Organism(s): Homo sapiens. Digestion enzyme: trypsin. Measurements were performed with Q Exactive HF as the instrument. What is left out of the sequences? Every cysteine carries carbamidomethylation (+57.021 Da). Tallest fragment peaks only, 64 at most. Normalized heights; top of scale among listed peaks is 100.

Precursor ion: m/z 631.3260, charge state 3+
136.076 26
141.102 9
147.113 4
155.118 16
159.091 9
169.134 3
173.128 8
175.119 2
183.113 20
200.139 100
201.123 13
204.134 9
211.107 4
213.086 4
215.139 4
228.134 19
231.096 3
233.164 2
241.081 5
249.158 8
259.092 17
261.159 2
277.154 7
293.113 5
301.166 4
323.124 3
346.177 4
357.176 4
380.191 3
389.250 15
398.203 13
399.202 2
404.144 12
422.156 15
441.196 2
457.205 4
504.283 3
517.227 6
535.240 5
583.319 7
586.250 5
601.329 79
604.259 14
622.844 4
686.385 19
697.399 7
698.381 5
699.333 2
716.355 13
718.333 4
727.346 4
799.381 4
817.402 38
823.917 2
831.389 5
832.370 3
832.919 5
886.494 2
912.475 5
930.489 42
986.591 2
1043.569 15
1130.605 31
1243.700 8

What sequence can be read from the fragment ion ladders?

The precursor m/z of 631.3260 at charge 3+ translates to a neutral mass of 1890.956 Da.

Take water plus a proton (19.018) as the start and read the y series from the C-terminus:
y1 147.113: +128.095 = K
y2 204.134: +57.021 = G
y4 389.250: +185.116 = a gap that fits G + K (order open)
y5 504.283: +115.033 = D
y6 601.329: +97.046 = P
y7 716.355: +115.026 = D
y8 817.402: +101.047 = T
y9 930.489: +113.087 = L/I
y10 1043.569: +113.080 = L/I
y11 1130.605: +87.036 = S
y12 1243.700: +113.095 = L/I
The gap from the last y ion to the whole peptide (MH+) is 648.26, which corresponds to residues left unassigned

b series read N-terminus first; origin at a proton (1.007):
b2 228.134: +227.127 = a gap that fits A + R, or L/I + N, or Q + V (order open)
b3 357.176: +129.042 = maybe E

b 357.176 plus y 1243.700 differs from the neutral mass plus two protons by 292.09 = a gap that fits E + Y (order open)

That gives <gap 227.127><gap 129.042><gap 292.09>LSLLTDPD<gap 185.116>GK; these steps do not settle the rest. Mass does not tell L from I, so L stands for either.

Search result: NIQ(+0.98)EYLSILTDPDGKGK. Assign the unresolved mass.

- NI: calculated 227.127, observed 227.127
- Q(+0.98): calculated 129.043, observed 129.042
- EY: calculated 292.106, observed 292.09
- GK: calculated 185.116, observed 185.116
Total: 1890.957 Da calculated, 1890.956 Da from the precursor.

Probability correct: 99%
Ion assignments: 147.11: y1 | 204.13: y2 | 389.25: y4 | 504.28: y5 | 601.33: y6 | 301.17: y6 2+ | 716.36: y7 | 817.40: y8 | 930.49: y9 | 1043.57: y10 | 1130.61: y11 | 1243.70: y12 | 832.92: y15 2+ | 228.13: b2 | 357.18: b3 | 583.32: y6-H2O | 699.33: y7-NH3 | 912.48: y9-H2O | 823.92: y15-H2O 2+ | 211.11: b2-NH3 | 831.39: b7-H2O | 832.37: b7-NH3 | 200.14: a2 | 173.13: int(LS-CO) | 183.11: int(LS-H2O) | 201.12: int(LS) | 213.09: int(DP) | 215.14: int(LT) | 231.10: int(Q(+0.98)E-CO) | 241.08: int(Q(+0.98)E-H2O) | 249.16: int(YL-CO) | 259.09: int(Q(+0.98)E) | 277.15: int(YL) | 293.11: int(EY) | 398.20: int(PDGK) | 404.14: int(Q(+0.98)EY-H2O) | 422.16: int(Q(+0.98)EY) | 535.24: int(IQ(+0.98)EY) | 136.08: imm(Y)